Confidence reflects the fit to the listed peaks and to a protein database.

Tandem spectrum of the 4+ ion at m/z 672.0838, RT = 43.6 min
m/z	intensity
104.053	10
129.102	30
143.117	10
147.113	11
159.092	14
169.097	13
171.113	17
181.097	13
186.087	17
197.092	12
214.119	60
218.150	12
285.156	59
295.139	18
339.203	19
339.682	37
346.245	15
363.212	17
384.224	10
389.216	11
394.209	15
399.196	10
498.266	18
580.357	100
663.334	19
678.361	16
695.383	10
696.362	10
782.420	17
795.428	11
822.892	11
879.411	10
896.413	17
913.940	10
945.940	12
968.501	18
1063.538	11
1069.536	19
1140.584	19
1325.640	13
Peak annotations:
- 147.113: y1 +K
- 218.150: y2 +A
- 346.245: y3 +K
- 580.357: y5 +PH
- 695.383: y6 +D
- 782.420: y7 +S
- 968.501: y8 +W
- 1069.536: y9 +T
- 1140.584: y10 +A
- 663.334: y12(2+) +GQ
- 822.892: y15(2+) +TSM
- 896.413: y16(2+) +M[Oxidation]
- 945.940: y17(2+) +V
- 214.119: b2 +VN
- 285.156: b3 +A
- 384.224: b4 +V
- 498.266: b5 +N
- 696.362: b7 +PT
- 795.428: b8 +V
- 129.102: y1-18
- 339.682: y6-17(2+)
- 913.940: y17-64(2+)
- 197.092: b2-17
- 678.361: b7-18
- 143.117: internal-AV-28
- 171.113: internal-AV
- 186.087: internal-NA
- 363.212: internal-PHK
- 399.196: internal-NAVN
- 104.053: Imm-M
- 159.092: Imm-W
Top hit: VNAVNPTVVM[Oxidation]TSMGQATWSDPHKAK [strong]
Modifications: oxidation on M10
Molecular formula: C115H185N33O37S2
Error: +0.4 ppm
Matched intensity: 84%
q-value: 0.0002
Source protein: L-xylulose reductase (DCXR, Q7Z4W1)
Residues: 174-198
Taxon: Homo sapiens

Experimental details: Sample from Homo sapiens. Proteolysis was carried out with trypsin. Mass spectrometer: Q Exactive HF.